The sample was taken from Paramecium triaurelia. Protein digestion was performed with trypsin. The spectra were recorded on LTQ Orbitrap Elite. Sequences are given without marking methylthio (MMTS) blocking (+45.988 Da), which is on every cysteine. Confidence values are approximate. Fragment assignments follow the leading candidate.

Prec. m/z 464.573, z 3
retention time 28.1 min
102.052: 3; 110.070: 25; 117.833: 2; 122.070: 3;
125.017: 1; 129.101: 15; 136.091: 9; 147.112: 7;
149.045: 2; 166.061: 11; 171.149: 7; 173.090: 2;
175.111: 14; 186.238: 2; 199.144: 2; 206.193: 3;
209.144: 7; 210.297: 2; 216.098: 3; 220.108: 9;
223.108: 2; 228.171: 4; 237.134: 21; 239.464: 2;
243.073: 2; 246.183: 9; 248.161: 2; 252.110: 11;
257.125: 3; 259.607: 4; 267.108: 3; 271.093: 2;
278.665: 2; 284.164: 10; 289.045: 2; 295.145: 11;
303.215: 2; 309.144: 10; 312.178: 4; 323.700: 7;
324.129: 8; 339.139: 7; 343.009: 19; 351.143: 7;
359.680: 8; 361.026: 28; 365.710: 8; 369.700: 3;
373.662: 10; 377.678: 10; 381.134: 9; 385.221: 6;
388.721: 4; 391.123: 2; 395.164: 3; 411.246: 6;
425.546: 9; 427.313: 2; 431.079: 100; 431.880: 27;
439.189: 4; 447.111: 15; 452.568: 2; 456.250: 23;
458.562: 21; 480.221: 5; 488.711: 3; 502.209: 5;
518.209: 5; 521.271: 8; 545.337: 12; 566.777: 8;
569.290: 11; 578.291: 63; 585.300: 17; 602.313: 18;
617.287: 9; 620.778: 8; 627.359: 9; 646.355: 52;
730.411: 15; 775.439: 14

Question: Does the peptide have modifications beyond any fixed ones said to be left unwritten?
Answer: Modifications to report: none.

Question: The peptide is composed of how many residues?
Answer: The peptide is 11 residues long.

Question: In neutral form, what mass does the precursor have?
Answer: Evaluating 3 × (m/z − 1.00728) gives 1390.697 Da.

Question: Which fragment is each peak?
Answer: 110.070 [imm H]; 237.134 [b2]; 303.215 [y2]; 309.144 [b5^2]; 323.700 [y5^2]; 373.662 [b6^2]; 458.562 [parent-H2O^3]; 480.221 [b4]; 488.711 [b8^2]; 518.209 [internal HNEH]; 521.271 [y8^2]; 545.337 [y4]; 569.290 [y9-H2O^2]; 578.291 [y9^2]; 617.287 [b5]; 775.439 [y6]

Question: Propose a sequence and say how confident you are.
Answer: VHNEHETEIKR, probability 99%

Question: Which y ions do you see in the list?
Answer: y2, y4, y5, y6, y8 and y9.

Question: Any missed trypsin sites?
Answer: After K10; 1 in total.

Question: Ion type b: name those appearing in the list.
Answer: b2, b4, b5, b6 and b8.

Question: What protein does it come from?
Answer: Cytochrome b-c1 complex subunit Rieske, mitochondrial (POCTA_138.1.T0350329, A0A8S1U4V2, Paramecium octaurelia), residues 71 to 81; number of other genes with the same peptide: 4.